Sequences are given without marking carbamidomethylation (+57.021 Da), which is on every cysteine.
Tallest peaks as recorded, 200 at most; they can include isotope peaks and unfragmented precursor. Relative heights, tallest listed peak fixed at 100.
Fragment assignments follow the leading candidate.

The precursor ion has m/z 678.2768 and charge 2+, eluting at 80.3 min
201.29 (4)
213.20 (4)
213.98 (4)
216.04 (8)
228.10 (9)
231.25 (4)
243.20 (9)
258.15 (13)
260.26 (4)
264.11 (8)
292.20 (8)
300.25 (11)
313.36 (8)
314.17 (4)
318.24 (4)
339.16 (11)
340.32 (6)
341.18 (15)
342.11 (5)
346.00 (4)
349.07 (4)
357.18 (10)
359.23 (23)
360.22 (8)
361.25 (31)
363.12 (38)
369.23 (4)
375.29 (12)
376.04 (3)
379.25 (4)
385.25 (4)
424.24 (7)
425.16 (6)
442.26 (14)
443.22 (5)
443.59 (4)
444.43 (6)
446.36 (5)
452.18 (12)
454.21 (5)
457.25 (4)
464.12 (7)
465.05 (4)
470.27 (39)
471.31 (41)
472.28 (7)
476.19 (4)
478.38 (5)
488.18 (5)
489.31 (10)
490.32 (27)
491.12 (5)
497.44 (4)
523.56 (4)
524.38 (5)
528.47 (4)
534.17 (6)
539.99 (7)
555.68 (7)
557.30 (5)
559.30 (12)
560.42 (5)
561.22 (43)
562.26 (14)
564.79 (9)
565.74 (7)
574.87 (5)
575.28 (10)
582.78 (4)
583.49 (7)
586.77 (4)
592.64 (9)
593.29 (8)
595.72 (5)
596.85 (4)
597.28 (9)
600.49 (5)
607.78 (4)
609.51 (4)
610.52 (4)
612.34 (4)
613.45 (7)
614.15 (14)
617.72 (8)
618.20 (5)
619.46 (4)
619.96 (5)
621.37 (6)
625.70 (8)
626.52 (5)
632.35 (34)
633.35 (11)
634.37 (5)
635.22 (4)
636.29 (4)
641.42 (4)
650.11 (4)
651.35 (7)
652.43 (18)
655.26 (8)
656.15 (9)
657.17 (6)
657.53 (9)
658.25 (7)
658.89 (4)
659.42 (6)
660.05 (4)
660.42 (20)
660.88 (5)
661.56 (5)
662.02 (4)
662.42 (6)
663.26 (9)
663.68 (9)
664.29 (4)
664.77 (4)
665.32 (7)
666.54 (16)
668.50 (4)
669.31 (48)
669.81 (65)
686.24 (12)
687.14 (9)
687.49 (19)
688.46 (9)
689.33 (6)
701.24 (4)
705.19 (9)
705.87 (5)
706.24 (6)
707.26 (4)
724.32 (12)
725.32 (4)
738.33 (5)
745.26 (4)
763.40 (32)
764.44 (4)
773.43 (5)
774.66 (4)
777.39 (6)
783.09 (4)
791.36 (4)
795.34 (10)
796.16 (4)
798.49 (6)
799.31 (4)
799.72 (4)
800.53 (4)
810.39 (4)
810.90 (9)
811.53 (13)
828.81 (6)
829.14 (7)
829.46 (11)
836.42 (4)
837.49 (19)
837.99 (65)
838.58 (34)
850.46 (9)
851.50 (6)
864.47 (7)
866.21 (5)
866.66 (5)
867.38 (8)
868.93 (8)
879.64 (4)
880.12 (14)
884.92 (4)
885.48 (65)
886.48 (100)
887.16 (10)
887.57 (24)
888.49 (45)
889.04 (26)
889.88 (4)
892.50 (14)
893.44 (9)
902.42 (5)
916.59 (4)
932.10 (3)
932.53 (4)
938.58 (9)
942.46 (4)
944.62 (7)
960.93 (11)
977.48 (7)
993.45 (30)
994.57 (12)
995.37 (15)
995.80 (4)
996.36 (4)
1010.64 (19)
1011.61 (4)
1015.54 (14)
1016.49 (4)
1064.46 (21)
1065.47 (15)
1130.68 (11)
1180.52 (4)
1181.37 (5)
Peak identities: 361.25 (y2 +WR) | 490.32 (y3 +E) | 561.22 (y4 +A) | 632.35 (y5 +A) | 763.40 (y6 +M) | 892.50 (y7 +E) | 993.45 (y8 +T) | 1064.46 (y9 +A) | 292.20 (b2 +CM) | 363.12 (b3 +A) | 464.12 (b4 +T) | 593.29 (b5 +E) | 724.32 (b6 +M) | 795.34 (b7 +A) | 995.37 (b9 +AE) | 1181.37 (b10 +W) | 575.28 (b5-H2O) | 264.11 (a2) | 669.31 (prec-H2O 2+) | 491.12 (y3 iso1) | 562.26 (y4 iso1) | 633.35 (y5 iso1) | 725.32 (b6 iso1) | 764.44 (y6 iso1) | 796.16 (b7 iso1) | 893.44 (y7 iso1) | 994.57 (y8 iso1) | 1065.47 (y9 iso1)
Potential peptides: {"CMATEMAAEWR": "99%"}
Modified residues: only the fixed ones; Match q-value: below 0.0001; Source protein: Uricase (AB1Y20_015332, A0AB34K0E8); Protein positions: 216-226

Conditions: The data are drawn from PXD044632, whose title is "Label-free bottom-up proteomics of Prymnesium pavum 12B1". Taxon: Prymnesium parvum. Recorded for this sample: strain: 12B1; material: lyophilized cell pellet; extract: tryptic peptides (urea/SDS lysate). The sample was digested using trypsin. Spectra were acquired by CID fragmentation; the instrument was Orbitrap Fusion. Expect fragment mass errors of up to 0.5 m/z.